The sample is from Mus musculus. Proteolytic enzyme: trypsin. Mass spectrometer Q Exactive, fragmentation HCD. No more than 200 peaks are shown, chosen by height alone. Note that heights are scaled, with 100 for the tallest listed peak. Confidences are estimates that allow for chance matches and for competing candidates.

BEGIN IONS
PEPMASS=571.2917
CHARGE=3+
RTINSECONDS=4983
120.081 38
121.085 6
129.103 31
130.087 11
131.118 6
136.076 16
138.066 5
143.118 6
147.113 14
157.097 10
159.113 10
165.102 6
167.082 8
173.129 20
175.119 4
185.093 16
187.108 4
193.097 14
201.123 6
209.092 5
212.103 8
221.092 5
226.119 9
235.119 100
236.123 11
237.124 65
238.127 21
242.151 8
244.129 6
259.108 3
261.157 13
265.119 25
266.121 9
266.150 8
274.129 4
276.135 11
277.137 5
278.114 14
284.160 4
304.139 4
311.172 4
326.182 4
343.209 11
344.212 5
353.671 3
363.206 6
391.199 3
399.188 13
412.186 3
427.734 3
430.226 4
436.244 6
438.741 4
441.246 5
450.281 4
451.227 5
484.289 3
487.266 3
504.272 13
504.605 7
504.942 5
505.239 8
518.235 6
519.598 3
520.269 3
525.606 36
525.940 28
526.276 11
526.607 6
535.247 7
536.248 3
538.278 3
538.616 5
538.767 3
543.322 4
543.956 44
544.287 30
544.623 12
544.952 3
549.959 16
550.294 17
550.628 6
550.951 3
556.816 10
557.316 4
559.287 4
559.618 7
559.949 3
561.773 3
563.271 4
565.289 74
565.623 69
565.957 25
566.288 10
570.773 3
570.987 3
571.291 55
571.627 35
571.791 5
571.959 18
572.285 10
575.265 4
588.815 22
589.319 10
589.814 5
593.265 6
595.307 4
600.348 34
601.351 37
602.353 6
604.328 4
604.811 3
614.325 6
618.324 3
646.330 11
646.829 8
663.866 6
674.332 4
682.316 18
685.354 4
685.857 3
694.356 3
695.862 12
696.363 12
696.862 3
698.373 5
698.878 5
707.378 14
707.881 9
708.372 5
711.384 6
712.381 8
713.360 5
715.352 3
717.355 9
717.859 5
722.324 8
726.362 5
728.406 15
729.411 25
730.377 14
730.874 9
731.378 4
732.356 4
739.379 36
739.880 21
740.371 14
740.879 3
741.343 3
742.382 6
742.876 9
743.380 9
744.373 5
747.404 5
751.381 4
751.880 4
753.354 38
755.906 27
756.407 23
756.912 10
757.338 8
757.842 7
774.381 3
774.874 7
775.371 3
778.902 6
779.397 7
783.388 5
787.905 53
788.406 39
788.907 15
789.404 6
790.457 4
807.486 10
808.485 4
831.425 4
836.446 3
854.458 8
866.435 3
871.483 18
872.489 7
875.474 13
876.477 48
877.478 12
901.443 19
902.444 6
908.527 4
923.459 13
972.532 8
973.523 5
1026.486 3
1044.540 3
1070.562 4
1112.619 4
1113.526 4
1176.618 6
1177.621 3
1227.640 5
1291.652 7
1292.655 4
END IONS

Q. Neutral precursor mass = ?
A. M = (m/z − 1.00728) × 3 = 1710.853 Da.

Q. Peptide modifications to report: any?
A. Yes, the following: oxidation on M13.

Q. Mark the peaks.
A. 147.113 (y1 +K) | 261.157 (y2 +N) | 505.239 (y4 +PM[Oxidation]) | 618.324 (y5 +L) | 871.483 (y7 +PR) | 436.244 (y7^2+) | 972.532 (y8 +T) | 1176.618 (y10 +GF) | 588.815 (y10^2+) | 1291.652 (y11 +D) | 646.330 (y11^2+) | 695.862 (y12^2+ +V) | 739.379 (y13^2+ +S) | 787.905 (y14^2+ +P) | 525.606 (y14^3+) | 235.119 (b2 +HP) | 593.265 (b6) | 726.362 (b13^2+) | 783.388 (b14^2+ +N) | 129.103 (y1-H2O) | 130.087 (y1-NH3) | 244.129 (y2-NH3) | 441.246 (y4-CH4SO) | 807.486 (y7-CH4SO) | 854.458 (y7-NH3) | 427.734 (y7-NH3^2+) | 1112.619 (y10-CH4SO) | 556.816 (y10-CH4SO^2+) | 614.325 (y11-CH4SO^2+) | 663.866 (y12-CH4SO^2+) | 707.378 (y13-CH4SO^2+) | 730.377 (y13-H2O^2+) | 755.906 (y14-CH4SO^2+) | 778.902 (y14-H2O^2+) | 779.397 (y14-NH3^2+) | 304.139 (b3-H2O) | 518.235 (b5-H2O) | 575.265 (b6-H2O) | 722.324 (b7-H2O) | 412.186 (b8-H2O^2+) | 538.767 (b10-H2O^2+) | 595.307 (b11-H2O^2+) | 717.355 (b13-H2O^2+) | 774.381 (b14-H2O^2+) | 774.874 (b14-NH3^2+) | 549.959 (precursor-CH4SO^3+) | 565.289 (precursor-H2O^3+) | 571.291 (precursor^3+) | 266.150 (int(PSV-H2O)) | 284.160 (int(PSV)) | 399.188 (int(PSVD)) | 120.081 (F immonium) | 121.085 (F immonium M+1) | 236.123 (b2 M+1) | 525.940 (y14^3+ M+1) | 526.276 (y14^3+ M+2) | 526.607 (y14^3+ M+3) | 550.294 (precursor-CH4SO^3+ M+1) | 550.628 (precursor-CH4SO^3+ M+2) | 557.316 (y10-CH4SO^2+ M+1) | 565.623 (precursor-H2O^3+ M+1) | 565.957 (precursor-H2O^3+ M+2) | 566.288 (precursor-H2O^3+ M+3) | 571.627 (precursor^3+ M+1) | 571.959 (precursor^3+ M+2) | 589.319 (y10^2+ M+1) | 646.829 (y11^2+ M+1) | 696.363 (y12^2+ M+1) | 696.862 (y12^2+ M+2) | 707.881 (y13-CH4SO^2+ M+1) | 717.859 (b13-H2O^2+ M+1) | 730.874 (y13-H2O^2+ M+1) | 731.378 (y13-H2O^2+ M+2) | 739.880 (y13^2+ M+1) | 756.407 (y14-CH4SO^2+ M+1) | 756.912 (y14-CH4SO^2+ M+2) | 775.371 (b14-NH3^2+ M+1) | 788.406 (y14^2+ M+1) | 788.907 (y14^2+ M+2) | 789.404 (y14^2+ M+3) | 808.485 (y7-CH4SO M+1) | 872.489 (y7 M+1) | 1177.621 (y10 M+1) | 1292.655 (y11 M+1)

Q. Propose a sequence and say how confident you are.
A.
  HPSVDGFTPRLPM[Oxidation]NK (90%)
  HPSVDGFTPRLP[Oxidation]MNK (5%)
Positional isomers that this scan does not fully resolve.